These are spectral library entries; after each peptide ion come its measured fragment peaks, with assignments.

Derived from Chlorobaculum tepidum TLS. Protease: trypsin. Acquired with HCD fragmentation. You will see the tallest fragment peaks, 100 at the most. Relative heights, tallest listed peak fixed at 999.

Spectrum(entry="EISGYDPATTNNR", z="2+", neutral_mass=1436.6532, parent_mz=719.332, mz=[183.979, 185.164, 190.196, 192.835, 193.097, 197.128, 199.156, 201.008, 201.123, 205.063, 213.088, 213.159, 215.139, 221.092, 225.124, 228.170, 233.774, 243.134, 245.460, 248.692, 257.161, 258.169, 261.087, 270.143, 274.187, 279.098, 280.130, 294.145, 304.133, 308.124, 312.156, 314.183, 323.173, 329.206, 336.119, 339.202, 343.209, 345.224, 351.167, 361.175, 361.196, 369.177, 375.206, 376.114, 376.877, 378.195, 383.283, 386.178, 387.200, 403.202, 414.246, 417.217, 423.151, 437.166, 444.281, 446.142, 471.264, 472.188, 488.290, 504.251, 516.285, 572.281, 581.328, 605.299, 631.320, 632.311, 655.319, 655.378, 660.309, 674.328, 675.315, 676.338, 704.301, 755.378, 756.365, 773.328, 773.390, 813.636, 830.422, 870.403, 888.416, 998.515, 999.504, 1001.670, 1051.481, 1090.502, 1108.501, 1195.534], intensity=[13, 22, 11, 13, 27, 82, 15, 12, 15, 18, 13, 33, 273, 15, 37, 15, 13, 61, 11, 13, 36, 43, 43, 12, 31, 44, 16, 46, 88, 40, 49, 20, 21, 80, 27, 14, 65, 106, 69, 17, 62, 51, 22, 15, 17, 14, 13, 15, 51, 45, 23, 31, 107, 13, 24, 17, 21, 14, 27, 75, 19, 19, 17, 81, 52, 16, 24, 105, 24, 27, 48, 50, 57, 38, 48, 15, 999, 15, 26, 18, 185, 84, 20, 19, 45, 16, 87, 222], annotation=["", "", "", "", "int GY-CO", "", "", "", "int IS", "", "int DP", "", "a2", "int GY", "b2-H2O", "", "", "b2", "", "", "", "", "", "int PAT", "", "int YD", "", "", "", "int SGY", "b3-H2O", "", "", "", "int GYD", "", "", "", "", "", "", "b4-H2O", "", "", "", "y7-H2O 2+", "", "y3-NH3", "y7 2+", "y3", "", "", "int SGYD", "", "", "", "", "", "", "y4", "", "", "", "y5", "", "", "", "", "", "", "", "y6", "", "y7-H2O", "y7-NH3", "", "y7", "", "", "y8-H2O", "y8", "", "", "", "y9", "", "y10", "y11"])
Probability: 99%

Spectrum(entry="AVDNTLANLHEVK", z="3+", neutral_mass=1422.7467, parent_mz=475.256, mz=[185.056, 187.144, 195.039, 198.085, 202.082, 212.066, 213.051, 215.139, 216.098, 230.077, 246.181, 249.099, 267.108, 268.093, 272.283, 285.119, 286.139, 295.104, 296.089, 299.171, 303.129, 313.114, 314.098, 331.124, 348.166, 357.213, 360.242, 365.194, 366.177, 375.223, 380.193, 381.175, 399.188, 426.198, 436.231, 455.131, 494.235, 503.787, 512.283, 565.273, 575.303, 593.307, 615.556, 618.813, 625.368, 643.322, 664.342, 670.639, 678.358, 685.914, 739.410, 777.427, 792.445, 810.446, 820.424, 923.529, 939.208, 1000.189, 1008.468, 1024.573, 1038.448, 1052.315, 1176.881, 1379.805], intensity=[150, 205, 49, 45, 61, 76, 82, 58, 86, 531, 136, 49, 260, 73, 50, 137, 55, 79, 65, 51, 94, 476, 72, 358, 52, 111, 52, 65, 93, 165, 99, 95, 93, 75, 113, 51, 145, 124, 410, 353, 70, 76, 47, 81, 126, 51, 192, 74, 123, 54, 359, 114, 89, 999, 71, 447, 55, 58, 81, 118, 66, 67, 57, 57], annotation=["", "", "", "", "", "", "", "", "", "", "y2", "", "", "", "", "", "b3", "", "", "int LAN", "", "int DNT-H2O", "", "int DNT", "int HEV-H2O", "y3-H2O", "", "int NLH", "int HEV", "y3", "int LHE", "", "", "", "int ANLH", "", "int NLHE", "y9-H2O 2+", "y4", "", "", "", "", "y11-NH3 2+", "y5", "", "", "", "", "", "y6", "", "", "y7", "", "y8", "", "", "", "y9", "", "", "", ""])
Probability: 99%